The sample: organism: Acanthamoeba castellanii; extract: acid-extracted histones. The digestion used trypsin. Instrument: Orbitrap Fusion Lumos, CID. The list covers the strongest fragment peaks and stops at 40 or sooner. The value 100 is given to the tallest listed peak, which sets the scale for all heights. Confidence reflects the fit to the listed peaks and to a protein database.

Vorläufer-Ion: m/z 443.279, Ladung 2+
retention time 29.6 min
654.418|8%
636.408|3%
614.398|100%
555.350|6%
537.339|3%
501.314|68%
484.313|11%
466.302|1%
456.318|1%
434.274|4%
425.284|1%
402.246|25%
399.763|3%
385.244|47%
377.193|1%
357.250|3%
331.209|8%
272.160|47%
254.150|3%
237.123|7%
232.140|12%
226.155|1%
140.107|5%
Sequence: SK[Propionyl]IVAVGR
How sure: 90%
Molecular formula: C39H72N12O11; Bonds covered: 6 of 7; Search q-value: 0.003; Order not fixed by the main ion series: G7-R8
Ions assigned: 614.398 = y6, 501.314 = y5, 272.160 = b2, 385.244 = b3, 402.246 = y4, 232.140 = y2, 484.313 = b4, 654.418 = b6, 331.209 = y3, 555.350 = b5, 434.274 = parent-H2O++, 399.763 = y7++, 254.150 = b2-H2O, 357.250 = a3, 537.339 = b5-H2O, 636.408 = b6-H2O, 456.318 = a4, 466.302 = b4-H2O